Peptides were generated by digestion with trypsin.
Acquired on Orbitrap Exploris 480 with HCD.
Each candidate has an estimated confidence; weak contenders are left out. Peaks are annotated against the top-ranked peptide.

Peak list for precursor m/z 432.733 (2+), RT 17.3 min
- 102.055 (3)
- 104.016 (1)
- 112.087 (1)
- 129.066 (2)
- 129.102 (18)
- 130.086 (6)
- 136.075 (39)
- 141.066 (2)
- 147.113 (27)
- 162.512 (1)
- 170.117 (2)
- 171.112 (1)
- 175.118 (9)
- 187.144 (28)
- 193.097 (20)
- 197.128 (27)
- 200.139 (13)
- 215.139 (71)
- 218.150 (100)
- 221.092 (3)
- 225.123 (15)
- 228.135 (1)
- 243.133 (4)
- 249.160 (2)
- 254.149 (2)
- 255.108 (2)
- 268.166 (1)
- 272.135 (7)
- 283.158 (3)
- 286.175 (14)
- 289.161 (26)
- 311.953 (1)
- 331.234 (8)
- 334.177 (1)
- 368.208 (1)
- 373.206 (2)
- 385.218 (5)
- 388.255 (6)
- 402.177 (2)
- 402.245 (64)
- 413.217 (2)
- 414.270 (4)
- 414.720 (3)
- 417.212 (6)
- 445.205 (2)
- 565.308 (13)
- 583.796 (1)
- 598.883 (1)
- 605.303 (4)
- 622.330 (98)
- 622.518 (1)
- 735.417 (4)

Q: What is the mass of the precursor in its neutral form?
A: 863.451 Da [(m/z − 1.00728) × 2].

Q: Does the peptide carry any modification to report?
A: No modification to report.

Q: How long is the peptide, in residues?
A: It has 7 residues.

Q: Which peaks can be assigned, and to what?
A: 175.118 [y1 +R]; 289.161 [y2 +N]; 402.245 [y3 +I]; 565.308 [y4 +Y]; 283.158 [y4^2]; 622.330 [y5 +G]; 735.417 [y6 +L]; 368.208 [y6^2]; 243.133 [b2 +EL]; 272.135 [y2-NH3]; 385.218 [y3-NH3]; 605.303 [y5-NH3]; 225.123 [b2-H2O]; 445.205 [b4-H2O]; 102.055 [a1]; 215.139 [a2]; 171.112 [int LG]; 193.097 [int GY-CO]; 200.139 [int IN-CO]; 221.092 [int GY]; 228.135 [int IN]; 334.177 [int LGY]; 112.087 [immonium R-NH3]; 136.075 [immonium Y]

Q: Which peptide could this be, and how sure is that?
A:
#1 ELGYINR 0.98

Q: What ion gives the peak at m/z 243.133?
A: The ion at m/z 243.133 is b2, corresponding to the first 2 residues (EL), charge 1+.

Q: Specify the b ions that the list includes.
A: b2.